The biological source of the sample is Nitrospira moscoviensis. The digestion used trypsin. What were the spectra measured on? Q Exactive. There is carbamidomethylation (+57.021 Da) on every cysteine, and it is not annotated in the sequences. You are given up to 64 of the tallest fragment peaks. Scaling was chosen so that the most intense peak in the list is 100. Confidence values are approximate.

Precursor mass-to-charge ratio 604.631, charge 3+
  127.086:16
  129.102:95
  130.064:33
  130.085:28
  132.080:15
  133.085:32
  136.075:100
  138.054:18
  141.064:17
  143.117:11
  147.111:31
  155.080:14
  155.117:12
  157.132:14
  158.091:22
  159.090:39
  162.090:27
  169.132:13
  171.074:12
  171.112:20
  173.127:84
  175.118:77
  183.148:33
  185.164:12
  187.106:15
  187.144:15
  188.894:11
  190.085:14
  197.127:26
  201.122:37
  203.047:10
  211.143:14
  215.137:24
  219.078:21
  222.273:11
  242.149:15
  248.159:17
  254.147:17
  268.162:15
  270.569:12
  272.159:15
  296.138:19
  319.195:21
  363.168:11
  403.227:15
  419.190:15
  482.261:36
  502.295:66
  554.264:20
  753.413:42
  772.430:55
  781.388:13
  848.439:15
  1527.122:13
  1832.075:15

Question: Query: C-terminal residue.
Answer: K, lysine.

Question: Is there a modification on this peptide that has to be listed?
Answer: The answer is yes: oxidation on M4.

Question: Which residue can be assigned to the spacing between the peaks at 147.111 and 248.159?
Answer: The gap comes to 101.048. The residue that fits is threonine (T), residue mass 101.048.

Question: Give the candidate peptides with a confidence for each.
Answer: SLAM[+15.9949]YYSNLGTIYATK - 99%

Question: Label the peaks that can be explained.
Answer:
y(1)-H2O: 129.102
y(1)-NH3: 130.085
Imm-Y: 136.075
y(1): 147.111
a(2): 173.127
b(2): 201.122
y(2): 248.159
b(3)-H2O: 254.147
b(3): 272.159
y(3): 319.195
b(4): 419.190
y(4): 482.261
y(7): 753.413

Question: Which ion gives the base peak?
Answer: Peak m/z 136.075 -> Imm-Y: the immonium ion of tyrosine.

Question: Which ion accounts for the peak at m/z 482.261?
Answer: Peak m/z 482.261 -> y(4): the last 4 residues (YATK), charge 1+.

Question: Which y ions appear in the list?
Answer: y1, y2, y3, y4 and y7.

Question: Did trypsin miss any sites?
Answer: No missed sites.